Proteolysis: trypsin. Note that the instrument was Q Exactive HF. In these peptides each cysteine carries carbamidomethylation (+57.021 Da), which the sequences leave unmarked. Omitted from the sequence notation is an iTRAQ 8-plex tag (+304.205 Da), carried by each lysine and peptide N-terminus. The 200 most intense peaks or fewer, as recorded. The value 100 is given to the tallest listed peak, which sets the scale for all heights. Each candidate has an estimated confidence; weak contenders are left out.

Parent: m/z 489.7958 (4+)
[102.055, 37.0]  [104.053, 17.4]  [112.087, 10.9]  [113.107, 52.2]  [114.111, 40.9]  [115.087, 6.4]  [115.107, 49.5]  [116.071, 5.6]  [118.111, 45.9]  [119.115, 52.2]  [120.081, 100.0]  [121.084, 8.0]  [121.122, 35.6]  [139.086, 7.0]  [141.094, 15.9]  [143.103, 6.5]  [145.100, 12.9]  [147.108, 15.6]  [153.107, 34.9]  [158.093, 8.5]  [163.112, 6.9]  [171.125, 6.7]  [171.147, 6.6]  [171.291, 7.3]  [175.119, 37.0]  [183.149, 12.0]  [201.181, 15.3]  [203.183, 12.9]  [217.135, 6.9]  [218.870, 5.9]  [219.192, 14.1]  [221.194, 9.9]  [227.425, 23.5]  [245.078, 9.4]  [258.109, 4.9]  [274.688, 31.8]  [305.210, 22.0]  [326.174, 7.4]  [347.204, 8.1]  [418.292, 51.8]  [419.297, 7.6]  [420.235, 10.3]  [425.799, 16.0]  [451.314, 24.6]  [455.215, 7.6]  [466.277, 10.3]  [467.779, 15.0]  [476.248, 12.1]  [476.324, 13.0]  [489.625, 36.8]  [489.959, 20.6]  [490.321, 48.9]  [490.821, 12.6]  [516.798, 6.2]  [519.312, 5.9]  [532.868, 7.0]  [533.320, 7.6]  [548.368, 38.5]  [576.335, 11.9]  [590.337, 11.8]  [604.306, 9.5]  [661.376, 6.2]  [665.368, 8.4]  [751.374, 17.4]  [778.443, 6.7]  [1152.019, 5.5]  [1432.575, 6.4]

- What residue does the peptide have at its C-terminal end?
  R, that is, arginine.

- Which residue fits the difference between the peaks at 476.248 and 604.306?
  It works out to 128.058, which fits glutamine (Q) (residue mass 128.059).

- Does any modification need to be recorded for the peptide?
  No.

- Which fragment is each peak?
  E immonium 102.06, R-NH3 immonium 112.09, reporter 113.11, reporter 114.11, reporter 115.11, reporter 118.11, reporter 119.12, reporter 121.12, y(1)-NH3 158.09, y(1) 175.12, whole tag 305.21, y(3) 347.20, b(1) 418.29, b(1) 13C 419.30, b(2)^2+ 425.80, y(4) 476.25, y(5) 604.31, y(6) 751.37

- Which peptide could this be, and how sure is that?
  LKELIFQETAR - 99%

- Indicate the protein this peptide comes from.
  Mitogen-activated protein kinase (MAPK3, A0A452EU65), residues 361 to 371 (not unique: other genes encoding it, 4).

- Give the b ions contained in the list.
  b1 and b2.